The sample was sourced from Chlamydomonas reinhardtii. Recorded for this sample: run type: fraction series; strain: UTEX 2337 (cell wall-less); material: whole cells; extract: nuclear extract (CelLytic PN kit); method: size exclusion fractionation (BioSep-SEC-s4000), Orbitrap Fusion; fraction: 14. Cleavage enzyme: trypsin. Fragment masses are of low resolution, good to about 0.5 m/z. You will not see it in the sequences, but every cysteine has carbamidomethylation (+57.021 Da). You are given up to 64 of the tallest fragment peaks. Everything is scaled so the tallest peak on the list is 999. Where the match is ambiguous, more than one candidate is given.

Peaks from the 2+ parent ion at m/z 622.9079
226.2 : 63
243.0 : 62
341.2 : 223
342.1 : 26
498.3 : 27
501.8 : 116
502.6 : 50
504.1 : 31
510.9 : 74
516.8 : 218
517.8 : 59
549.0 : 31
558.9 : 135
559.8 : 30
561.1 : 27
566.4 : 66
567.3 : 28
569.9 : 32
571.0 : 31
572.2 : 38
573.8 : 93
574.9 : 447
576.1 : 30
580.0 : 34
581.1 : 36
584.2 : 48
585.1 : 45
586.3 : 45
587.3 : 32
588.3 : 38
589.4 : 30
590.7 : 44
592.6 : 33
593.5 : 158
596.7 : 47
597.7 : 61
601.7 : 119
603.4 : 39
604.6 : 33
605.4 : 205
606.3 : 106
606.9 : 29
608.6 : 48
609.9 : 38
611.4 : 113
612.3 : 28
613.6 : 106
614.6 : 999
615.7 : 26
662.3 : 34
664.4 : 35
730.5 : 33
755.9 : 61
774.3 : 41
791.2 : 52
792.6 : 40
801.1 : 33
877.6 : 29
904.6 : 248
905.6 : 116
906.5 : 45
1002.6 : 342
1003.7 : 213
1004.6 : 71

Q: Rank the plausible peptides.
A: NKPIKPLIPPK, probability 0.99

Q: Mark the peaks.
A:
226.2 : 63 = n/a
243.0 : 62 = n/a
341.2 : 223 = y3
342.1 : 26 = n/a
498.3 : 27 = n/a
501.8 : 116 = y9^2
502.6 : 50 = n/a
504.1 : 31 = n/a
510.9 : 74 = n/a
516.8 : 218 = n/a
517.8 : 59 = n/a
549.0 : 31 = n/a
558.9 : 135 = n/a
559.8 : 30 = n/a
561.1 : 27 = n/a
566.4 : 66 = n/a
567.3 : 28 = n/a
569.9 : 32 = n/a
571.0 : 31 = n/a
572.2 : 38 = n/a
573.8 : 93 = n/a
574.9 : 447 = n/a
576.1 : 30 = n/a
580.0 : 34 = n/a
581.1 : 36 = n/a
584.2 : 48 = n/a
585.1 : 45 = n/a
586.3 : 45 = n/a
587.3 : 32 = n/a
588.3 : 38 = n/a
589.4 : 30 = n/a
590.7 : 44 = n/a
592.6 : 33 = n/a
593.5 : 158 = n/a
596.7 : 47 = n/a
597.7 : 61 = n/a
601.7 : 119 = n/a
603.4 : 39 = n/a
604.6 : 33 = n/a
605.4 : 205 = n/a
606.3 : 106 = n/a
606.9 : 29 = n/a
608.6 : 48 = n/a
609.9 : 38 = n/a
611.4 : 113 = n/a
612.3 : 28 = n/a
613.6 : 106 = precursor-H2O^2
614.6 : 999 = n/a
615.7 : 26 = n/a
662.3 : 34 = n/a
664.4 : 35 = y6
730.5 : 33 = n/a
755.9 : 61 = n/a
774.3 : 41 = n/a
791.2 : 52 = n/a
792.6 : 40 = y7
801.1 : 33 = n/a
877.6 : 29 = n/a
904.6 : 248 = b8
905.6 : 116 = y8
906.5 : 45 = y8 iso1
1002.6 : 342 = y9
1003.7 : 213 = y9 iso1
1004.6 : 71 = n/a

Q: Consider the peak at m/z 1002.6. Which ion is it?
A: The peak at m/z 1002.6 is y9: the last 9 residues (PIKPLIPPK), charge 1+.

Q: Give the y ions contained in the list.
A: y3, y6, y7, y8 and y9.

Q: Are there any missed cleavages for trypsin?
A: Zero.